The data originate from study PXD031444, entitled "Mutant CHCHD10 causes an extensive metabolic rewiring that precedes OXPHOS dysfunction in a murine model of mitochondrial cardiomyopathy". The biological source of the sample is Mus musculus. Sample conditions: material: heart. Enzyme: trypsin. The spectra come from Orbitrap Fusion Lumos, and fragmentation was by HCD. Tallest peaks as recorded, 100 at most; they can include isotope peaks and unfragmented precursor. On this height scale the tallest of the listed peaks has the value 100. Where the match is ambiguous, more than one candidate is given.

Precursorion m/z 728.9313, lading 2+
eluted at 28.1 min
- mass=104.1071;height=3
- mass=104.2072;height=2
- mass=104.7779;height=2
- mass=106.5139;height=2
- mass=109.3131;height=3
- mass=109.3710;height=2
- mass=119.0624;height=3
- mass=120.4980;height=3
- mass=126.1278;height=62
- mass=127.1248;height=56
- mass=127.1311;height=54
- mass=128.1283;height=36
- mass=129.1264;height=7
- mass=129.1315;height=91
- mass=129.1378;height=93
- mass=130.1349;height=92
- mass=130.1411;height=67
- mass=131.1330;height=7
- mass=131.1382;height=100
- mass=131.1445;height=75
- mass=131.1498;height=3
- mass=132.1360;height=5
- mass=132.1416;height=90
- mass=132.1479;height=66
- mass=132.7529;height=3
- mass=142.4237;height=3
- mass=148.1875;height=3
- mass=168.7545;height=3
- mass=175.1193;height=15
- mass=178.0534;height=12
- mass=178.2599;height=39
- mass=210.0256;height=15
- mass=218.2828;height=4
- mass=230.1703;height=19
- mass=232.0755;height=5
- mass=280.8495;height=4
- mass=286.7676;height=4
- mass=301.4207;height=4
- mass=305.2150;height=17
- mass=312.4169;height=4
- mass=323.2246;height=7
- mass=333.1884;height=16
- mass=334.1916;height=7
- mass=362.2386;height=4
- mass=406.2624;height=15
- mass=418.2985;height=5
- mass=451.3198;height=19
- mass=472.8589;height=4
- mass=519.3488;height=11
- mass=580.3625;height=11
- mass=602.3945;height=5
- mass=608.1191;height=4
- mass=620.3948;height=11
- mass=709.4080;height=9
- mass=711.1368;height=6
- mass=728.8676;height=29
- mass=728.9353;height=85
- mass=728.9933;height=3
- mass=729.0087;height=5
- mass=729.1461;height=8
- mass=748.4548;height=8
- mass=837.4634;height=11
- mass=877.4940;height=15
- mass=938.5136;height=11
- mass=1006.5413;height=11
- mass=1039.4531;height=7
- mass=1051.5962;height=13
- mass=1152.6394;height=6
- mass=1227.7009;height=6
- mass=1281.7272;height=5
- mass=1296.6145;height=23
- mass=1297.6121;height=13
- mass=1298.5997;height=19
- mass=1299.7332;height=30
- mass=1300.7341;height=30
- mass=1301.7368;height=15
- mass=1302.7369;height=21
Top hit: [TMTpro]-TLTQEEK[TMTpro]
Match confidence: 99%
Modifications: a TMTpro tag on the N-terminus and a TMTpro tag on K7; Molecular formula: C51[13C]14H111N11[15N]4O21; Error: +3.5 ppm; Share of listed intensity explained: 67%; Backbone bonds with an ion: 6 of 6; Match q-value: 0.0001; Protein match: tRNA (guanine(10)-N(2))-methyltransferase TRMT11 (Trmt11, Q9CWH5); Neutral mass: 1455.848 Da
Fragment assignments: {"126.13": "tag reporter", "127.12": "tag reporter", "127.13": "tag reporter", "128.13": "tag reporter", "129.13": "tag reporter", "129.13": "tag reporter", "129.14": "tag reporter", "130.13": "tag reporter", "130.14": "tag reporter", "131.13": "tag reporter", "131.14": "tag reporter", "131.14": "tag reporter", "131.15": "tag reporter", "132.14": "tag reporter", "132.14": "tag reporter", "132.15": "tag reporter", "305.22": "tag ion", "406.26": "b1", "451.32": "y1", "519.35": "b2", "580.36": "y2", "620.39": "b3", "709.41": "y3", "748.45": "b4", "837.46": "y4", "877.49": "b5", "938.51": "y5", "1006.54": "b6", "1051.60": "y6"}